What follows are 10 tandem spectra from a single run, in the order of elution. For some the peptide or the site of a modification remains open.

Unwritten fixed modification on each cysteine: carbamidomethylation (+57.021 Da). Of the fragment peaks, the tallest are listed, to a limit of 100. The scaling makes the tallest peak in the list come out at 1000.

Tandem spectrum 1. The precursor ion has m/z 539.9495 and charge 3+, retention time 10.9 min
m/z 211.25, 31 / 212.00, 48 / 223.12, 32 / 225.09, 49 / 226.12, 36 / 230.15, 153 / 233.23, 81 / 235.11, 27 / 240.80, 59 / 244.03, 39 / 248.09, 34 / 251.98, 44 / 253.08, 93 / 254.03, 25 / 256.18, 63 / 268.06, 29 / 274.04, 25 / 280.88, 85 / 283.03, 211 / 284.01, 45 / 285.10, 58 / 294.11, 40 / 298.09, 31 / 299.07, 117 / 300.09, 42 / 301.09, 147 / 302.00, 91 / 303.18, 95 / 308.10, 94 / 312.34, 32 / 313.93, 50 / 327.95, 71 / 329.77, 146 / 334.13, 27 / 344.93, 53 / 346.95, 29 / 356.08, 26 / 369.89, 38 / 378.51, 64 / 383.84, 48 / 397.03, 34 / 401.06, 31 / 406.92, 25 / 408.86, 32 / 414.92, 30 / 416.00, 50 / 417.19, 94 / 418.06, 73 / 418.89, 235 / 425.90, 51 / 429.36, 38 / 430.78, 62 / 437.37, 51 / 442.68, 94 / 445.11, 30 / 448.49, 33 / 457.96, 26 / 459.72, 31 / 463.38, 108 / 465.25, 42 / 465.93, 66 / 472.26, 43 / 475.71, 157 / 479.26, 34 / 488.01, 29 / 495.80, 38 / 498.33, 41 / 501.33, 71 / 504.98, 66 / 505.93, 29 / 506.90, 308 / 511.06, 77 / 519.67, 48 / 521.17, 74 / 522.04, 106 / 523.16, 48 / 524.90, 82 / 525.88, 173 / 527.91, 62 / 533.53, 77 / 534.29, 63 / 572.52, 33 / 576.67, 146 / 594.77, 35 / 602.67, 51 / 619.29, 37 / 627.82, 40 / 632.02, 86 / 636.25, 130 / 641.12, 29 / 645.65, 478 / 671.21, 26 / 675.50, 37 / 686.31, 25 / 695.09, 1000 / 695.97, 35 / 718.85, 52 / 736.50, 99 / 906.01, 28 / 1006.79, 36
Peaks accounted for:
y2 +TK: 248.09
y11++: 645.65
y12++ +V: 695.09
b2 +TK: 230.15
b13++: 736.50
b8-H2O++: 463.38
a3: 301.09
Peptide call: TKVHYSRAPENSTK
Assignment confidence: 75%
Not ruled out: another sequence or form (prob. 25%)

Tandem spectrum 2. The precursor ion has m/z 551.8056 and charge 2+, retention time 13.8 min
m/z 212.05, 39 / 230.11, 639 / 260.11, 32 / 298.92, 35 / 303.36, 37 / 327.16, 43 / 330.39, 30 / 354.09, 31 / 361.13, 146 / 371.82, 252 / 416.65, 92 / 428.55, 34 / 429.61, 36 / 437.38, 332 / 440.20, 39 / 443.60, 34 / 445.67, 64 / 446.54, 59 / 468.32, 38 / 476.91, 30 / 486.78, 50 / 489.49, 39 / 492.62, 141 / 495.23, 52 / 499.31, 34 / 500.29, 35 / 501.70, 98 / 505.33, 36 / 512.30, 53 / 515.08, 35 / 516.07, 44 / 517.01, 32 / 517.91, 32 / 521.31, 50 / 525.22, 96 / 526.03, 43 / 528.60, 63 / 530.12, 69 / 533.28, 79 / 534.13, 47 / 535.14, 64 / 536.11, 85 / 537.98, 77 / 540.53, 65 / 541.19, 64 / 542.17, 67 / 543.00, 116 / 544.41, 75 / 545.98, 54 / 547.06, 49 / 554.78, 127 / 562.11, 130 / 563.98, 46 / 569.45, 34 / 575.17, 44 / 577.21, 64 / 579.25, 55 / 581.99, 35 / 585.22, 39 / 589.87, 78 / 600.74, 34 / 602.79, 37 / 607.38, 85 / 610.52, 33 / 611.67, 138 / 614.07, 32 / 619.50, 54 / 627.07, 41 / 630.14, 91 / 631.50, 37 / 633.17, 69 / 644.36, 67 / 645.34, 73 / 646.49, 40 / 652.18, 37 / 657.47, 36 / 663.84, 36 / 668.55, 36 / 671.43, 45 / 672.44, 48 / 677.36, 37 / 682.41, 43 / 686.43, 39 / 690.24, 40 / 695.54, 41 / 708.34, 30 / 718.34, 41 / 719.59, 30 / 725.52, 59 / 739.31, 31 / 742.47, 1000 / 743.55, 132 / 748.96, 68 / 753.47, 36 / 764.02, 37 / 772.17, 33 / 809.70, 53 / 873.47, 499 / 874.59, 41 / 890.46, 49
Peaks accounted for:
y4: 544.41
y6 +PT: 742.47
y6++: 371.82
y7 +M: 873.47
y7++: 437.38
b2 +TQ: 230.11
b3 +M: 361.13
b2-H2O: 212.05
b4-H2O: 440.20
b5-H2O: 541.19
precursor-H2O++: 543.00
y6 isotope: 743.55
y7 isotope: 874.59
Peptide call: TQMPTKIQR
Assignment confidence: 98%
Not ruled out: none found
Calculated monoisotopic mass: 1101.5965 Da
Residues whose order the peaks leave open: T1-Q2, P4-T5, K6-R9

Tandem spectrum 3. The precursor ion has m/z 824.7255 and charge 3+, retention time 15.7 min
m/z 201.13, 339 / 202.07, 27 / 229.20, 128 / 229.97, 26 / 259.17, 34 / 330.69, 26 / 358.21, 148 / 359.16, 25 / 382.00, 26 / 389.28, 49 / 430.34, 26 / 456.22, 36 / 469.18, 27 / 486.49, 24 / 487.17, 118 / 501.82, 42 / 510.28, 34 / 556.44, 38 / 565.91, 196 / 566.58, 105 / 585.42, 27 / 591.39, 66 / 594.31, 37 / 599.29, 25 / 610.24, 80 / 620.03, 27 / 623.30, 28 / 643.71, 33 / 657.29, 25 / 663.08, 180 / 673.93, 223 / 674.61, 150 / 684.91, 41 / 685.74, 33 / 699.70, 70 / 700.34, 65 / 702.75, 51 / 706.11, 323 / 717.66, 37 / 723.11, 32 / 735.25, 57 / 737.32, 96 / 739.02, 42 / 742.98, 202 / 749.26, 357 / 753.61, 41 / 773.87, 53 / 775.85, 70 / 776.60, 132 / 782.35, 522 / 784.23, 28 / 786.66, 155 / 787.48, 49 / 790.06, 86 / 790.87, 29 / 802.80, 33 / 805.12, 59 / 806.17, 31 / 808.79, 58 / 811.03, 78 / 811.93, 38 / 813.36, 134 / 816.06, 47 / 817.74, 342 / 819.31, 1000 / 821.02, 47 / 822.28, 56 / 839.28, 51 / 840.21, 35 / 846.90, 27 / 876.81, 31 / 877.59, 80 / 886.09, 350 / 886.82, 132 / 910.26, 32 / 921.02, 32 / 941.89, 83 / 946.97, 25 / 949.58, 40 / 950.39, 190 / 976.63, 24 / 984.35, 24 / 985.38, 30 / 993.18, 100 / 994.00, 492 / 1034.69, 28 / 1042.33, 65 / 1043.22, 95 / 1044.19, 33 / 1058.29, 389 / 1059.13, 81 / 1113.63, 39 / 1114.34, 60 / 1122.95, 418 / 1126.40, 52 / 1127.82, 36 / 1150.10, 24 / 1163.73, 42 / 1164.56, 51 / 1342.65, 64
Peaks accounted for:
y3 +LEK: 389.28
y9++: 565.91
y11++ +SE: 673.93
y13++ +TD: 782.35
y14++ +A: 817.74
y15++ +H: 886.09
y16++ +Q: 950.39
y18++ +ES: 1058.29
y18+++: 706.11
y19++ +E: 1122.95
y20+++ +L: 786.66
b2 +DL: 229.20
b3 +E: 358.21
b4 +E: 487.17
b7 +SQH: 839.28
b10 +ATD: 1126.40
b12 +SE: 1342.65
b16++: 921.02
b20++: 1163.73
b4-H2O: 469.18
a2: 201.13
b12-H2O++ or y17+++: 663.08
b3 isotope: 359.16
b7 isotope: 840.21
Peptide call: DLEESQHATDSEVRSRQDLEK
Assignment confidence: 99%
Not ruled out: none found
Calculated monoisotopic mass: 2471.1524 Da
Residues whose order the peaks leave open: T9-D10, S11-E12, V13-R16, Q17-D18, L19-E20

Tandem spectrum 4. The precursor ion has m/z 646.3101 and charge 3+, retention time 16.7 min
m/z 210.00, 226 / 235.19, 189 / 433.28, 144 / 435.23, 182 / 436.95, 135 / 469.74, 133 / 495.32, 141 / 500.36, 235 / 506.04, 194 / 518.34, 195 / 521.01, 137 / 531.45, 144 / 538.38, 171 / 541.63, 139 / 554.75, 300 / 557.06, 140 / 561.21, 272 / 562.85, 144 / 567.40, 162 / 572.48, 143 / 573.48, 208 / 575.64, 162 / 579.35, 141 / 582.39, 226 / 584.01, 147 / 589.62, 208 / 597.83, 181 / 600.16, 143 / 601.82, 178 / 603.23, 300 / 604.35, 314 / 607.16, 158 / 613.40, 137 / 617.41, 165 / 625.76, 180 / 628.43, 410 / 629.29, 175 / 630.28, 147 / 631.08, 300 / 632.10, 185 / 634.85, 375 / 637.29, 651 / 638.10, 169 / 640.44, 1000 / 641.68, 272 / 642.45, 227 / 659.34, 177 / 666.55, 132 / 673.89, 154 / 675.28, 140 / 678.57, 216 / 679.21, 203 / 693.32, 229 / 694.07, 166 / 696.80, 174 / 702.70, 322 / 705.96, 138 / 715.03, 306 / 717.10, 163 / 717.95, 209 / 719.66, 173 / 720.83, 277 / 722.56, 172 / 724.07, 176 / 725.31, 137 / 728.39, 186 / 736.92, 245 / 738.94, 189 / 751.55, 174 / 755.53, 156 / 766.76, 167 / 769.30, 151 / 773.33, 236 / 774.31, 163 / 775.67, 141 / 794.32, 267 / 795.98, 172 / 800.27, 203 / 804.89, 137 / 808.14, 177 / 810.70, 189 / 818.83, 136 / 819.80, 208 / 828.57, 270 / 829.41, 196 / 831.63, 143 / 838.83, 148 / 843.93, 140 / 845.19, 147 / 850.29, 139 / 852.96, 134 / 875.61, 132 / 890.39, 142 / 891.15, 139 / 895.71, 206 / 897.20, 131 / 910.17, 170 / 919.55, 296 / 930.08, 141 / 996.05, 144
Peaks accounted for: no ion series assigned
Peptide call: no confident match

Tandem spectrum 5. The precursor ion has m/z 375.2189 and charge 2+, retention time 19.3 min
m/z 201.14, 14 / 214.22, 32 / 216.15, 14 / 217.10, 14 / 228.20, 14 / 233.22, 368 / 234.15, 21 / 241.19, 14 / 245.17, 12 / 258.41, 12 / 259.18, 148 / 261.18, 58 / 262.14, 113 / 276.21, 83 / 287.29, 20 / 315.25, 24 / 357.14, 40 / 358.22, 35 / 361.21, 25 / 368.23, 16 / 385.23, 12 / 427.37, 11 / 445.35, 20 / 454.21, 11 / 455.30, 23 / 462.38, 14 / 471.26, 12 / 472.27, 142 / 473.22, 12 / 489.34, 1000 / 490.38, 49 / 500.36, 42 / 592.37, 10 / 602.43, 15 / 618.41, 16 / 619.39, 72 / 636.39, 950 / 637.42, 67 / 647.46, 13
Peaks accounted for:
y2 +SR: 262.14
y3 +V: 361.21
y5 +GA: 489.34
y6 +F: 636.39
b2 +LF: 261.18
y5-NH3: 472.27
y6-NH3: 619.39
a2: 233.22
y5-NH3 isotope: 473.22
y5 isotope: 490.38
y6 isotope: 637.42
Peptide call: LFGAVSR
Assignment confidence: 75%
Not ruled out: LFAAATR (prob. 15%)
More than one sequence is compatible with the scan.

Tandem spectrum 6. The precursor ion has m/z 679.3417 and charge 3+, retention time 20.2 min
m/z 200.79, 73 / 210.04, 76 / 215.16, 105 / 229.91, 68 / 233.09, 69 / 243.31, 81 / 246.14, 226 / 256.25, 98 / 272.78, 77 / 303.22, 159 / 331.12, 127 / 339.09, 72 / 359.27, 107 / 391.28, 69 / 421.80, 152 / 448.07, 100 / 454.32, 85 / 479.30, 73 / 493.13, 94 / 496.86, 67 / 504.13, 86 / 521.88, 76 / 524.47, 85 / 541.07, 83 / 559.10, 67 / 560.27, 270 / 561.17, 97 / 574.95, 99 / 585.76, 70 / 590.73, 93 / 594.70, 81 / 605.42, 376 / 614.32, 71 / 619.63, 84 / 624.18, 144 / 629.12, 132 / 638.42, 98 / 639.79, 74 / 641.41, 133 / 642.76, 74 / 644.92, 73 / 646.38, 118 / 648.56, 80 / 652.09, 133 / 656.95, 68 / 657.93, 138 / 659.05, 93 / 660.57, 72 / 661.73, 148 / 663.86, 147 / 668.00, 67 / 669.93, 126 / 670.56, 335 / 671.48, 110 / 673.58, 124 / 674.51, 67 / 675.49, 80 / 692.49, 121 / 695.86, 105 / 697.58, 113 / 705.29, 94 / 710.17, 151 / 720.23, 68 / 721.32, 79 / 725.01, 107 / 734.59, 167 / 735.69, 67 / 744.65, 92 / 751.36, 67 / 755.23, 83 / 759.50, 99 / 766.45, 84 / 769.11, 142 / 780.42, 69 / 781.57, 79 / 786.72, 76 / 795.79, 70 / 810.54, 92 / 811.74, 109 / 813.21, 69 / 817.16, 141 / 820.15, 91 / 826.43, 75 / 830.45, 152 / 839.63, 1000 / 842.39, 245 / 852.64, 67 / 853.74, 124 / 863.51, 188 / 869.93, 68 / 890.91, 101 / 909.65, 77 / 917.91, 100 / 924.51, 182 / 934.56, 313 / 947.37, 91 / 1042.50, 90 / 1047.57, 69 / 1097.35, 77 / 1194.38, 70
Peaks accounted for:
y2 +AR: 246.14
y5 +PVY: 605.42
y6 +E: 734.59
y7 +E: 863.51
y8 +A: 934.56
y12++: 705.29
y14++ +NK: 826.43
y15++ +E: 890.91
b3 +AAI: 256.25
b8: 842.39
b8++: 421.80
b12++: 652.09
y3-H2O: 391.28
precursor-H2O+++: 673.58
y6 isotope: 735.69
Peptide call: AAIENKTNPYAEEPVYAR
Assignment confidence: 99%
Not ruled out: none found
Calculated monoisotopic mass: 2035.0011 Da
Residues whose order the peaks leave open: A1-I3, N5-K6, T7-N8, P9-Y10, P14-Y16, A17-R18

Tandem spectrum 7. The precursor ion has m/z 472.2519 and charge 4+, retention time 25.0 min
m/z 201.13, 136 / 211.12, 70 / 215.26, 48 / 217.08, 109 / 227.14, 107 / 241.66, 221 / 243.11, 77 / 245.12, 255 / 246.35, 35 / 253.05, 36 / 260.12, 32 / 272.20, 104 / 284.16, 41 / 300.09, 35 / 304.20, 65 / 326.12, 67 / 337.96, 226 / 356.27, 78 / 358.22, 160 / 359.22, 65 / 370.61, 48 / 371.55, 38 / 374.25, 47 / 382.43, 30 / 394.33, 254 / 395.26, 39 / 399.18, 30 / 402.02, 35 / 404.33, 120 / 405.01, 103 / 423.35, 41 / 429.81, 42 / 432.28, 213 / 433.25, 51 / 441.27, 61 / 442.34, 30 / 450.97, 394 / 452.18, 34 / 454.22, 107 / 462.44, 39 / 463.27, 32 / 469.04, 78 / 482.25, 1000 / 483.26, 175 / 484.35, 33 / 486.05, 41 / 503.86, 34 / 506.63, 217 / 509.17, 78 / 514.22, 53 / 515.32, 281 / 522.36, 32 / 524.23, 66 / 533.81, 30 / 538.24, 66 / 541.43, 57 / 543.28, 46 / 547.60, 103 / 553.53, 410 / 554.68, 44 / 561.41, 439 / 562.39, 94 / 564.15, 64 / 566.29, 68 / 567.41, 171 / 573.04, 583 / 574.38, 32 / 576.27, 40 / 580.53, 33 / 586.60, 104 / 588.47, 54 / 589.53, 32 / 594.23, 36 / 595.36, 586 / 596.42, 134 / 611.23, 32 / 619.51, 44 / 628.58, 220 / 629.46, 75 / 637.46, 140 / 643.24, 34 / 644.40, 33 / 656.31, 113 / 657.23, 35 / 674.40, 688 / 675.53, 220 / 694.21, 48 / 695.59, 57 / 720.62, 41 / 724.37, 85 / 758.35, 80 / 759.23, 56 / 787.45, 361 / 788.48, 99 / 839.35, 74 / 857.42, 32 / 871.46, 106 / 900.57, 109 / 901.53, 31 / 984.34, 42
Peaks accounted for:
y2 +ER: 304.20
y3 +K: 432.28
y4 +E: 561.41
y5 +L: 674.40
y6 +L: 787.45
y6++: 394.33
y7 +L: 900.57
y7++: 450.97
y9++ +DE: 573.04
y10++ +E: 637.46
y13+++ +DRL: 553.53
y14+++ +V: 586.60
b7: 857.42
y5-H2O: 656.31
y10-H2O++: 628.58
b4-H2O: 482.25
b5-H2O: 595.36
b6-H2O: 724.37
a2: 201.13
y5++ or y8-H2O+++: 337.96
y8++ or y12+++: 515.32
y3 isotope: 433.25
y4 isotope: 562.39
b5-H2O isotope: 596.42
y5-H2O isotope: 657.23
y5 isotope: 675.53
y6 isotope: 788.48
y7 isotope: 901.53
Peptide call: EVDRLEDELLLEKER
Assignment confidence: 99%
Not ruled out: none found
Calculated monoisotopic mass: 1884.9793 Da
Residues whose order the peaks leave open: D3-L5, E14-R15

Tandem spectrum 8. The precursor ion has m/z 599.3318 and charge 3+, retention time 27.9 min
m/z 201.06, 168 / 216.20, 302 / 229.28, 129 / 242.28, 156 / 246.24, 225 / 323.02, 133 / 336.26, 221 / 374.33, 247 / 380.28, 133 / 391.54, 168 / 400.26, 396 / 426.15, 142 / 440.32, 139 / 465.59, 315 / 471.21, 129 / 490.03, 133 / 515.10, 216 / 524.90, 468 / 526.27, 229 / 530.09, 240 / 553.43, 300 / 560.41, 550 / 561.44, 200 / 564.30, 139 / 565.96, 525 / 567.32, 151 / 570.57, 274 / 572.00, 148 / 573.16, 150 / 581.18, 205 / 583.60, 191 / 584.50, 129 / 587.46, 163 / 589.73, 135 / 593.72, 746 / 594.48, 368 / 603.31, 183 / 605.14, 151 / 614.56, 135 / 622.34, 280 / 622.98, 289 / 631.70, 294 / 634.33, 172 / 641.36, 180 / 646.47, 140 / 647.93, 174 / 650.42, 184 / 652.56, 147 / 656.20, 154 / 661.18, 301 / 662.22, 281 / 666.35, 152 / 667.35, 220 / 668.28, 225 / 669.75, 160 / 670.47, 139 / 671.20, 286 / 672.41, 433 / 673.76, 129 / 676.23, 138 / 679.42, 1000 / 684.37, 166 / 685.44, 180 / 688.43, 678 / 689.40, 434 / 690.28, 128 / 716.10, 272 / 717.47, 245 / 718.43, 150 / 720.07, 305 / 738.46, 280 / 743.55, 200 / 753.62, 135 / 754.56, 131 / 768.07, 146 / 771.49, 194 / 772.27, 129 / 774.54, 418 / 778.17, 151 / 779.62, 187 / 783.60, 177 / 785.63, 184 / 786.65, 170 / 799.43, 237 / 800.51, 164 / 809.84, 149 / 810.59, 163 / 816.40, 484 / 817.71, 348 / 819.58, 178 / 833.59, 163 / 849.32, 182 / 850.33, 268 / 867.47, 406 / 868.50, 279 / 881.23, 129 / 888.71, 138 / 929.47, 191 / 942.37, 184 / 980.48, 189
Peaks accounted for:
y2 +AR: 246.24
y3 +K: 374.33
y4 +W: 560.41
y5 +Q: 688.43
y6 +Q: 816.40
y7 +I: 929.47
y7++: 465.59
y8++ +E: 530.09
y10++ +NA: 622.34
y13+++ +SKL: 524.90
b4: 440.32
b5 +L: 553.43
b6 +N: 667.35
b7 +A: 738.46
b8 +E: 867.47
b9 +I: 980.48
y6-NH3: 799.43
b6-NH3: 650.42
precursor-H2O+++: 593.72
y4 isotope: 561.44
b8 isotope: 868.50
Peptide call: (pyro)-QISKLNAEIQQWKAR
Assignment confidence: 99%
Not ruled out: none found
Calculated monoisotopic mass: 1794.9741 Da
Residues whose order the peaks leave open: Q1-I2, S3-K4, A14-R15

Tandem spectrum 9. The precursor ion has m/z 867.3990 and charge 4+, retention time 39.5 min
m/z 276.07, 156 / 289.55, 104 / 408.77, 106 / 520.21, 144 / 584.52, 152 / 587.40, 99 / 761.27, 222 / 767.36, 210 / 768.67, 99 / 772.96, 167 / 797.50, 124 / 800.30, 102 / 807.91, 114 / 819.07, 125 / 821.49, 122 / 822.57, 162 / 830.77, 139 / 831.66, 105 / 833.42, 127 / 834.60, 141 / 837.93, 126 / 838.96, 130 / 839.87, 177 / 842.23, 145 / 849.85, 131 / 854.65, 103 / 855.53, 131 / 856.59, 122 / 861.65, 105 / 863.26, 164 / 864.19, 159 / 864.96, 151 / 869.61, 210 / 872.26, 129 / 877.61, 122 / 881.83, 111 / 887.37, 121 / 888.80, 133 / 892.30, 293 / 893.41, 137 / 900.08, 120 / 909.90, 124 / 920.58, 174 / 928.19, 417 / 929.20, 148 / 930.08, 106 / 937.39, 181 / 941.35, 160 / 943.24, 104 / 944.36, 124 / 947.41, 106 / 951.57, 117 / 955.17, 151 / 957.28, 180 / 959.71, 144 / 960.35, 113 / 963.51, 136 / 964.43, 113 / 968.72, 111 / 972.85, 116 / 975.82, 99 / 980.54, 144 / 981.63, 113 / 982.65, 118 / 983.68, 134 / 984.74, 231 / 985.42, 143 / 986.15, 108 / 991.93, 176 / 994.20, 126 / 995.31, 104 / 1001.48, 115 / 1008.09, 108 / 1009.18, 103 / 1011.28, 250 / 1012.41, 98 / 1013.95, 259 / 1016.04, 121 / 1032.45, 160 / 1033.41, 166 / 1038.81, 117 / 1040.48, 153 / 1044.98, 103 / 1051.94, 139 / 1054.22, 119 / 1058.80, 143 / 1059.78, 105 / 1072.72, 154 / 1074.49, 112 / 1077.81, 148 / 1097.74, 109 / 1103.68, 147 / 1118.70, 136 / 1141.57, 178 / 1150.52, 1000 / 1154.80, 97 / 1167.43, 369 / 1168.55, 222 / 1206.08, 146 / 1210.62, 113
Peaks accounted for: no ion series assigned
Peptide call: unassigned

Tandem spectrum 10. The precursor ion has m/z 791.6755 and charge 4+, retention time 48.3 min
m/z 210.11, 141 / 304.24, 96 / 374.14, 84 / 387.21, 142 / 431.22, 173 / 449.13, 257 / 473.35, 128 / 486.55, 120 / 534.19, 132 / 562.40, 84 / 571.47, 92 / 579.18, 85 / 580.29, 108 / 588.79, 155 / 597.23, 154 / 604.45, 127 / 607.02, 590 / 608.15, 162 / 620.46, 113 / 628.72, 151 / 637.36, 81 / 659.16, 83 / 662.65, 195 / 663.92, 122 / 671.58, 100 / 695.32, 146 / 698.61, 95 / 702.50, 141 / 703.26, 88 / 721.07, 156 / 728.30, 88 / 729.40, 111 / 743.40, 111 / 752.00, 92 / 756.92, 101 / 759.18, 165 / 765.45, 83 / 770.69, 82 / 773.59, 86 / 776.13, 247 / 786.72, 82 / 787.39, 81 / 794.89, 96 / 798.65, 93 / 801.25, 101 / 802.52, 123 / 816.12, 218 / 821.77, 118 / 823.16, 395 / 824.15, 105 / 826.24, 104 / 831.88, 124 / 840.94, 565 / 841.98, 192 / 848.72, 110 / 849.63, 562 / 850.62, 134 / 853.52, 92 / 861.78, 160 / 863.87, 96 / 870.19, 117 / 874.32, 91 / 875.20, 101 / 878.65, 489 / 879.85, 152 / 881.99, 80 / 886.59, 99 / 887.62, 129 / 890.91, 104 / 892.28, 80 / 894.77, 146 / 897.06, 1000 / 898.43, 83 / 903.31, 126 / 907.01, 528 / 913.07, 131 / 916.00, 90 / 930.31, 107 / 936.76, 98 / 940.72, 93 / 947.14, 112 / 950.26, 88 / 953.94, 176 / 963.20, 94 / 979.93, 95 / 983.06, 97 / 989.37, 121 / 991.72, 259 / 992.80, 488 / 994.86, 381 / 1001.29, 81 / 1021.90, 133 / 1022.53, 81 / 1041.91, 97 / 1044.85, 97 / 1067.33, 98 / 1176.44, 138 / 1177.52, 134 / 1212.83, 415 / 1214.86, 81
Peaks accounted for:
y3 +VLR: 387.21
y6 +SID: 702.50
y11: 1212.83
y11++: 607.02
y15++: 823.16
y18++ +PVF: 994.86
y22+++: 840.94
y23+++ +L: 878.65
y26+++ +DNL: 992.80
b3 +TSD: 304.24
b11++: 637.36
precursor-H2O++++: 787.39
Peptide call: TSDNLLYRVNPVFGFVEPGDKLSIDVLR
Assignment confidence: 90%
Not ruled out: none found
Calculated monoisotopic mass: 3162.6713 Da
Residues whose order the peaks leave open: T1-S2, N4-L5, Y7-N10, V12-F13, G14-E17, P18-L22, S23-D25, V26-R28

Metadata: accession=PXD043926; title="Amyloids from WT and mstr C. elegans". Organism(s): Caenorhabditis elegans. The study profiles the amyloid proteome of Caenorhabditis elegans, comparing wild-type (N2) worms with an mstr strain. Amyloids were enriched from young adult worms and analysed by bottom-up proteomics. Recorded for this sample: strain: N2; genotype: wild type; material: whole worms; time: young adult; extract: amyloid enrichment (water-recovered, NaCl-precipitated insoluble fraction). Digestion of the proteins employed trypsin. Acquisition: HCD on Orbitrap Fusion Lumos. Fragments were measured at unit resolution, so match them within 0.5 m/z.